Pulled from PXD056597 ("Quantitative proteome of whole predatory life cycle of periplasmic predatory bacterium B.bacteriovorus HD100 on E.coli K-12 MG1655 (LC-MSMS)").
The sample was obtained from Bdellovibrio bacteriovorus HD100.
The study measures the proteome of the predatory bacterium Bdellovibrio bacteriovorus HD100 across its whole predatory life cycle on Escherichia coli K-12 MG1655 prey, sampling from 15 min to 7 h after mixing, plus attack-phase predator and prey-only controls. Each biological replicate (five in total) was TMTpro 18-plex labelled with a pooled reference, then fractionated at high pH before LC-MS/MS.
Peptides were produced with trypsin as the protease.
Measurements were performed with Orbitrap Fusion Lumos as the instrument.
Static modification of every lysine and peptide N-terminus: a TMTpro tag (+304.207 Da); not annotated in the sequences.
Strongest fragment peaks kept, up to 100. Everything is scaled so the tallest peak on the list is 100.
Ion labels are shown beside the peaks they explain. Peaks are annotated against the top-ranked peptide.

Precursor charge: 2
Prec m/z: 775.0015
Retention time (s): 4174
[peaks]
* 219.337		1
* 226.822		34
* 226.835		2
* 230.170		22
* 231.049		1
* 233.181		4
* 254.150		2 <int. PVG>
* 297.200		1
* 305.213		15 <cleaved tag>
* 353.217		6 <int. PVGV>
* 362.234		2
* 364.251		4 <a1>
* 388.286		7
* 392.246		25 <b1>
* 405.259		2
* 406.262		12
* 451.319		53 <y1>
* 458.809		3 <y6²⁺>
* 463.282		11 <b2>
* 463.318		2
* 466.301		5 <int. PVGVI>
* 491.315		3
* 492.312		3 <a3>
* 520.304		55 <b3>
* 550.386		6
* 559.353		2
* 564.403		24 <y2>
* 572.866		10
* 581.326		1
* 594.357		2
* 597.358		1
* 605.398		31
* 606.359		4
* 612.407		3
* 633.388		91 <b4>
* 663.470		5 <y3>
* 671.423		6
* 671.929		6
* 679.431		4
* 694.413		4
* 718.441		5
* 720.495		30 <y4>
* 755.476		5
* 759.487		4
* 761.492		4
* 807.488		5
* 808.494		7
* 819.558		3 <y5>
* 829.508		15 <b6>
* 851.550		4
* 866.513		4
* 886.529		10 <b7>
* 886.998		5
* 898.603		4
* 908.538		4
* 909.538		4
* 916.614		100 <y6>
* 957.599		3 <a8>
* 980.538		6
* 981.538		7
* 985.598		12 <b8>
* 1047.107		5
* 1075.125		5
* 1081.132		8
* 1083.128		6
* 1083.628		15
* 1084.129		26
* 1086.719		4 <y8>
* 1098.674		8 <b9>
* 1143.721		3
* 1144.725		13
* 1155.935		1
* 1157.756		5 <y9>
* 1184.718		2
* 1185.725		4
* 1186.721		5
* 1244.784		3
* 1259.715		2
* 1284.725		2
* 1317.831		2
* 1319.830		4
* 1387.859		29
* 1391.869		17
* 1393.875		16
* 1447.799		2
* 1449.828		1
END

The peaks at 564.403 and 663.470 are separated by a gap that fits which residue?
The step is 99.067; valine (V) has residue mass 99.068 and matches it.

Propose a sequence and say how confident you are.
SAGIPVGVIK
Match confidence: very strong
Close rivals: none
Likely co-fragmented peptide: SVNIFDKTGAEVK (3+), giving b2 at 491.315; y2 at 550.386; y3 at 679.431; b4 at 718.441; y5 at 807.488; y6 at 908.538; b6 at 980.538